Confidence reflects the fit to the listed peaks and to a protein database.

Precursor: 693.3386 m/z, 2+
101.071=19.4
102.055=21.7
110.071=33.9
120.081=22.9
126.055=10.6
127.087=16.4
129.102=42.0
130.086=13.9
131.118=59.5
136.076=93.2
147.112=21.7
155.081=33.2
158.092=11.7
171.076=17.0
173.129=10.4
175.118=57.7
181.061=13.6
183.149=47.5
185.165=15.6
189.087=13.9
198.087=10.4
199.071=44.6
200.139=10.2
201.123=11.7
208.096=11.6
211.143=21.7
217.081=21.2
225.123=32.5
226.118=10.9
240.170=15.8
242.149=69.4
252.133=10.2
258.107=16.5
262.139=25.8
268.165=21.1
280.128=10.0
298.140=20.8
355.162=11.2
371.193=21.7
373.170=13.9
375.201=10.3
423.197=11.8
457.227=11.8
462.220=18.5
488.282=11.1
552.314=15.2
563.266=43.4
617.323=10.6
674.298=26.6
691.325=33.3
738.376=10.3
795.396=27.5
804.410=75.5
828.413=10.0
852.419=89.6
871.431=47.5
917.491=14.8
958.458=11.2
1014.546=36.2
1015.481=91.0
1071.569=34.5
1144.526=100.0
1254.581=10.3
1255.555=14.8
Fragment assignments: y1 +R 175.118, y4 +LTY 552.314, y6 +GE 738.376, y7 +G 795.396, y8 +G 852.419, y9 +Y 1015.481, y10 +E 1144.526, b2 +LQ 242.149, b3 +E 371.193, y1-NH3 158.092, y11-H2O 1254.581, y11-NH3 1255.555, b2-NH3 225.123, imm. Q 101.071, imm. E 102.055, imm. Y 136.076
Rank 1: LQEYGGGELTYR [very strong, 99%]
Modified residues: none
Monoisotopic mass: 1384.6623 Da
Mass error: +0.3 ppm
Matched intensity: 39%
Order taken from the database: L1-Q2, G7-E8, L9-Y11
Probable second peptide in the scan: ESVGPIIQTAEDK, 2+, precursor 693.86. Ions: y1 147.112, b2 217.081, y2 262.139, b4 373.170, y4 462.220, y5 563.266, y6 691.325, y7 804.410, y8 917.491, y9 1014.546, y10 1071.569

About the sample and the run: The sample analysed here came from Schistosoma mansoni. Sample details: material: male head; time: adult, 45 days after mouse infection; sex: male. The sample was digested using trypsin.